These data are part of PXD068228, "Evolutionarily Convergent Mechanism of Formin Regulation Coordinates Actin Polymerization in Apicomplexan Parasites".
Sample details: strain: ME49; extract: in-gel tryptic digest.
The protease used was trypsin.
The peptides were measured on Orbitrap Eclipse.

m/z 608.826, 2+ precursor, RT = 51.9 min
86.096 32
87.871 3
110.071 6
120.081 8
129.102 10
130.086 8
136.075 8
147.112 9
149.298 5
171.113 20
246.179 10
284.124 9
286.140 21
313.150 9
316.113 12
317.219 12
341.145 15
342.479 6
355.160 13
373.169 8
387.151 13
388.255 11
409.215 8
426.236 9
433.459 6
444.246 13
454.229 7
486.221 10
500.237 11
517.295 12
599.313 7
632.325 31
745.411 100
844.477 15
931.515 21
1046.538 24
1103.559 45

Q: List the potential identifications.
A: LGDSVIDEAAVK
Certainty: confident

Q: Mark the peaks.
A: 147.112 (y1) | 246.179 (y2) | 317.219 (y3) | 388.255 (y4) | 517.295 (y5) | 632.325 (y6) | 745.411 (y7) | 844.477 (y8) | 931.515 (y9) | 1046.538 (y10) | 1103.559 (y11) | 171.113 (b2) | 286.140 (b3) | 373.169 (b4) | 129.102 (y1-H2O) | 130.086 (y1-NH3) | 355.160 (b4-H2O) | 454.229 (b5-H2O) | 316.113 (internal-DEA) | 387.151 (internal-DEAA) | 86.096 (imm L/I)

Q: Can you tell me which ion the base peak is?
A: m/z 745.411, ion y7, the last 7 residues (IDEAAVK), charge 1+.

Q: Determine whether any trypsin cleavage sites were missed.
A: No, none.